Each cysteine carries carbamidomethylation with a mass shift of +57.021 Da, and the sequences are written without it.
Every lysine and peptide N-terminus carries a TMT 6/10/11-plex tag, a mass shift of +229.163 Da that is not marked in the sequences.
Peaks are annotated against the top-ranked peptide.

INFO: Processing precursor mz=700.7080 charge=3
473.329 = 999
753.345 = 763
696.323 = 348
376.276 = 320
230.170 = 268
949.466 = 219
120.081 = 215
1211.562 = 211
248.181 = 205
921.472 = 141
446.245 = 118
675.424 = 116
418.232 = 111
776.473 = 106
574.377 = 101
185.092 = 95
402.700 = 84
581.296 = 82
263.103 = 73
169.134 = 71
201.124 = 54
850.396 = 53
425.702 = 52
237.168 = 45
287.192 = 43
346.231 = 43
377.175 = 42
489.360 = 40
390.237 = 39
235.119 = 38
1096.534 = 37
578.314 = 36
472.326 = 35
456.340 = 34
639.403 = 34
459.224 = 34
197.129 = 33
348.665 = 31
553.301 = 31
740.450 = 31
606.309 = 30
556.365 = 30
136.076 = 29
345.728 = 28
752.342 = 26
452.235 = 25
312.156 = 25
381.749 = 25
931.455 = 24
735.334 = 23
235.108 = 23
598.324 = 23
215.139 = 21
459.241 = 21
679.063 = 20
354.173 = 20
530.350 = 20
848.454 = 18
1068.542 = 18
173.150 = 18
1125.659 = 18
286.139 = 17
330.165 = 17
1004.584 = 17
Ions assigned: 376.276: y1 +K; 473.329: y2 +P; 237.168: y2 2+; 574.377: y3 +T; 675.424: y4 +T; 776.473: y5 +T; 1004.584: y7 +DL; 287.192: b1 +G; 418.232: b2 +M; 581.296: b3 +Y; 696.323: b4 +D; 753.345: b5 +G; 850.396: b6 +P; 949.466: b7 +V; 1096.534: b8 +F; 1211.562: b9 +D; 556.365: y3-H2O; 735.334: b5-H2O; 931.455: b7-H2O; 390.237: a2; 553.301: a3; 921.472: a7; 1068.542: a8; 169.134: internal PV-CO; 197.129: internal PV; 215.139: internal LT; 235.108: internal FD-CO; 263.103: internal FD; 312.156: internal DLT-H2O; 330.165: internal DLT; 459.224: internal PVFD; 120.081: imm(F); 136.076: imm(Y); 230.170: whole tag
Peptide matches:
* GMYDGPVFDLTTTPK [99%]
Modifications: only the fixed ones
Calculated mass: 2099.1015 Da
Precursor error: +0.3 ppm
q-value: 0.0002
Species: Homo sapiens

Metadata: Material from Homo sapiens was analysed. Conditions of this sample: material: lung tissue; clinical group: never-smoker lung adenocarcinoma without EGFR or ALK alteration; extract: tryptic peptides, high-pH reversed-phase fraction, global proteome; fraction: 24. Protease: trypsin. For these measurements the instrument was Q Exactive and fragmentation was done by HCD.